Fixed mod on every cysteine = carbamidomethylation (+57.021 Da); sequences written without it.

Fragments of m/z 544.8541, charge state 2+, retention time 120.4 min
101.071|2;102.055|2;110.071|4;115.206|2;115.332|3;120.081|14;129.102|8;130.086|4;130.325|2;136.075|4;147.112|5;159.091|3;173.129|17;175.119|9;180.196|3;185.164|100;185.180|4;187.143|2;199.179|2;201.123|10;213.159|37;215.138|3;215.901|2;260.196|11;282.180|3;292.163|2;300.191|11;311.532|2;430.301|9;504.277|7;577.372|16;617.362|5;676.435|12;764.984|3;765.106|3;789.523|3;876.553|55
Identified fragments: y1 at 147.112, y2 at 260.196, y4 at 430.301, y5 at 577.372, y6 at 676.435, y7 at 789.523, y8 at 876.553, b2 at 213.159, b3 at 300.191, y1-H2O at 129.102, y1-NH3 at 130.086, b3-H2O at 282.180, a2 at 185.164, internal SL-CO at 173.129, internal SL at 201.123, F immonium at 120.081
Candidate: LVSLVFGLLK, probability 99%
Precursor mass error: -6.3 ppm; Share of listed intensity explained: 82%; Bond coverage: 7 of 9; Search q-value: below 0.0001; Source protein: Vacuolar protein sorting-associated protein 54 (Vps54, Q5SPW0); Protein's organism: Mus musculus; Measured neutral mass: 1087.694 Da; Residues whose order the peaks leave open: L1-V2, G7-L8

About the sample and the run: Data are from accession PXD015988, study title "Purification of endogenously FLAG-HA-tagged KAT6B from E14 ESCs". The sample comes from Mus musculus. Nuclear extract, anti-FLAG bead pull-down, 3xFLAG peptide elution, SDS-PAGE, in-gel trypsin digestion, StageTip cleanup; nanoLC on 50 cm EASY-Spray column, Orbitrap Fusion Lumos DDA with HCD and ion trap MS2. Experimental condition: strain: E14 embryonic stem cells; material: nuclear extract; genotype: endogenous N-terminal FLAG-HA-tagged Kat6b; treatment: FLAG affinity purification, bait KAT6B; extract: anti-FLAG pull-down eluate, in-gel trypsin digest. Cleaved with trypsin. Instrument and fragmentation method: Orbitrap Fusion Lumos, HCD.